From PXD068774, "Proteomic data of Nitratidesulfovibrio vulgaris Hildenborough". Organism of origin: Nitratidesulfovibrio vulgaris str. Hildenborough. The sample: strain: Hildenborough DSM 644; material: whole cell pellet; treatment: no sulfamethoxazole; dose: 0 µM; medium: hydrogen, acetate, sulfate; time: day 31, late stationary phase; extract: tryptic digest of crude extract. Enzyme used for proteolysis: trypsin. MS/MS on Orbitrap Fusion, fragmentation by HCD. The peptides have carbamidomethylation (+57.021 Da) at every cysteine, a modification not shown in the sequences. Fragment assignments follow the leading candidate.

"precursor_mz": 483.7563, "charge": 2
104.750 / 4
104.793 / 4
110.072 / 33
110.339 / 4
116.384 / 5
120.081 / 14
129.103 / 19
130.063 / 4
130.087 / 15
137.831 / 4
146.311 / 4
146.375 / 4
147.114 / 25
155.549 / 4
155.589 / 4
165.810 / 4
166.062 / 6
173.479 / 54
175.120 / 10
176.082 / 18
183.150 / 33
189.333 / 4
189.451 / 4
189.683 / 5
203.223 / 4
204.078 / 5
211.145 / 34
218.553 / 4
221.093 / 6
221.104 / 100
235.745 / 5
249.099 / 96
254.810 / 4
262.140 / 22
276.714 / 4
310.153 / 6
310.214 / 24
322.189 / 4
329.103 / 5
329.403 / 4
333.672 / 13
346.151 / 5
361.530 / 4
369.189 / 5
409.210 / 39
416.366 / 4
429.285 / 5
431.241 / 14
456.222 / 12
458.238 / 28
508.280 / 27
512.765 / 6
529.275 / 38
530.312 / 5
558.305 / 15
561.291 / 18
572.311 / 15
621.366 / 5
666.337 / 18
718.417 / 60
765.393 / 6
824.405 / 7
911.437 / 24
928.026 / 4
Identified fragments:
221.104 a2
249.099 b2
718.417 y6
409.210 y3
211.145 int. PL
110.072 immonium H
183.150 int. PL-CO
508.280 y4
147.114 y1
310.214 int. PLV
262.140 y2
129.103 y1-H2O
558.305 b5
130.087 y1-NH3
572.311 int. PLVFD
120.081 immonium F
621.366 y5
530.312 a5
346.151 b3
Candidate: (-17.03)-QHPLVFDK
Confidence: 99%
Could also be: none found
Theoretical neutral mass: 965.4971 Da; Intensity explained: 59%; Cleavages seen: 6 of 7; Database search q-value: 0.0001; Source protein: Lipoprotein, putative (DVU_0148, Q72FR5); Position in protein: 121-128; Species: Nitratidesulfovibrio vulgaris